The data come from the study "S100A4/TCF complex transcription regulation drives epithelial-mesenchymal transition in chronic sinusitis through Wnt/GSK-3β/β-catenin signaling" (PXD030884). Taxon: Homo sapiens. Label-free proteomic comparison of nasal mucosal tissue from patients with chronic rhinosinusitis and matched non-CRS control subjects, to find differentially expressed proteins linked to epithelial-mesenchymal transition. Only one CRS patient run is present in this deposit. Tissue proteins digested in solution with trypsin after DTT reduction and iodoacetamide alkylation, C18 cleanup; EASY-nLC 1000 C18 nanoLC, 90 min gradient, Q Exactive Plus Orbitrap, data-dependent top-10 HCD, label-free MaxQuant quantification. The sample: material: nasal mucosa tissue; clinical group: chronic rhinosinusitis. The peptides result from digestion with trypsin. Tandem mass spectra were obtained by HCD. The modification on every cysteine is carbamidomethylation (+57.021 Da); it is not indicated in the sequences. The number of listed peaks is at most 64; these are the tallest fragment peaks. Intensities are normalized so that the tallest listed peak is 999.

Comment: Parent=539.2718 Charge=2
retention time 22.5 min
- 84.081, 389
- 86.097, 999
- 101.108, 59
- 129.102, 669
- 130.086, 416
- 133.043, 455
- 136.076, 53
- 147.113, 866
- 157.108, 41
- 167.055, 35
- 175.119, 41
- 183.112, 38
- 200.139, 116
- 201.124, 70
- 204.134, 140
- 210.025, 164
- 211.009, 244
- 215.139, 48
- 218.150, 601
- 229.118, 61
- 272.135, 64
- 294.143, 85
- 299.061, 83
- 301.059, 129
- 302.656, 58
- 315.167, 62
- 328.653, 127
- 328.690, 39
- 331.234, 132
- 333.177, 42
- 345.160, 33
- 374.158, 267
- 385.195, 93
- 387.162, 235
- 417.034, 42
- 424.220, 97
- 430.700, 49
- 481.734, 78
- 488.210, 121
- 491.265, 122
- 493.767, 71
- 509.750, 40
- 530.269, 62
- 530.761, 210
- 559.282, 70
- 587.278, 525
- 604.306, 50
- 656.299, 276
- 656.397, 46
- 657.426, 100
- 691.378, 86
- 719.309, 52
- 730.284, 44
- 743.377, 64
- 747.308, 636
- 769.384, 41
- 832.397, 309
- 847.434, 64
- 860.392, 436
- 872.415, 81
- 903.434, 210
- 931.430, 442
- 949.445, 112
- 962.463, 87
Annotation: y1 (147.11), y2 (218.15), y3 (331.23), y4 (491.27), y6 (691.38), b2 (272.14), b3 (387.16), b4 (488.21), b5 (587.28), b5^2 (294.14), b6 (747.31), b6^2 (374.16), b7 (860.39), b7^2 (430.70), b8 (931.43), y1-18 (129.10), y1-17 (130.09), y2-18 (200.14), y2-17 (201.12), b6-17 (730.28), a5 (559.28), a6 (719.31), a7 (832.40), a8 (903.43), p-18^2 (530.27), p-17^2 (530.76), int(CLA) (345.16), imm K-17 (84.08), imm L/I (86.10), imm K (101.11), imm C(cam) (133.04)
Candidate: RDDTVCLAK
Match confidence: 99%
Other candidates: nothing close
PTMs: only the fixed ones
Monoisotopic mass: 1076.5284 Da
Protein: Serotransferrin (TF, P02787)
Precursor neutral mass: 1076.529 Da